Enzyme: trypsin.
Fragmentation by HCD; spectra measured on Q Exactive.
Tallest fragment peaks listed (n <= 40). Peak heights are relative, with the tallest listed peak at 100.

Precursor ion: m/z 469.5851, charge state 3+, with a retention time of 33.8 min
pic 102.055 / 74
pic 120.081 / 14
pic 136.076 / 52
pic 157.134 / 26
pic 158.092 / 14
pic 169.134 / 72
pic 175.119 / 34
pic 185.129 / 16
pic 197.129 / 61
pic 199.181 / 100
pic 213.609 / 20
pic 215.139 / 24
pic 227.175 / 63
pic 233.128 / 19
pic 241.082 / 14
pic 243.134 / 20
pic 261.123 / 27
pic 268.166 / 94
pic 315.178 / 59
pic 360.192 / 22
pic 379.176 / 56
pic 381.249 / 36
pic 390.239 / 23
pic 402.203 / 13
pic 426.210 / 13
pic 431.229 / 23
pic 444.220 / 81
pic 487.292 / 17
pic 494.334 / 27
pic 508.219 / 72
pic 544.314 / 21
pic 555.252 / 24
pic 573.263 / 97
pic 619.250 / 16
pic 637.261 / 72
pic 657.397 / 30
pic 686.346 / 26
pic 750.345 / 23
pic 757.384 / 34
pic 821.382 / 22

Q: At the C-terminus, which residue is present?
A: Arginine, symbol R.

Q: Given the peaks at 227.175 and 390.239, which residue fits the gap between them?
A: The distance between the peaks is 163.064, which fits the residue mass of tyrosine (Y), 163.063.

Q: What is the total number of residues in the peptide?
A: Residues: 12.

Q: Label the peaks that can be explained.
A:
175.119,y1 +R
379.176,y3 +GM[+15.9949]
508.219,y4 +E
637.261,y5 +E
750.345,y6 +L
821.382,y7 +A
227.175,b2 +LI
390.239,b3 +Y
487.292,b4 +P
657.397,b6 +VA
158.092,y1-NH3
315.178,y3-CH4SO
444.220,y4-CH4SO
573.263,y5-CH4SO
619.250,y5-H2O
686.346,y6-CH4SO
757.384,y7-CH4SO
199.181,a2
268.166,int(PVA)
360.192,int(YPV)
381.249,int(PVAL)
431.229,int(YPVA)
102.055,imm(E)
136.076,imm(Y)

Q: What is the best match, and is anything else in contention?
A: LIYPVALEEGM[+15.9949]R
Match probability: 99%
Close rivals: none

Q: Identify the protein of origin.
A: Elongation factor Tu (tuf, B5Y989, Coprothermobacter proteolyticus), residues 374 to 385.

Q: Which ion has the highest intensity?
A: m/z 199.181, ion a2, the first 2 residues (LI), charge 1+, minus CO.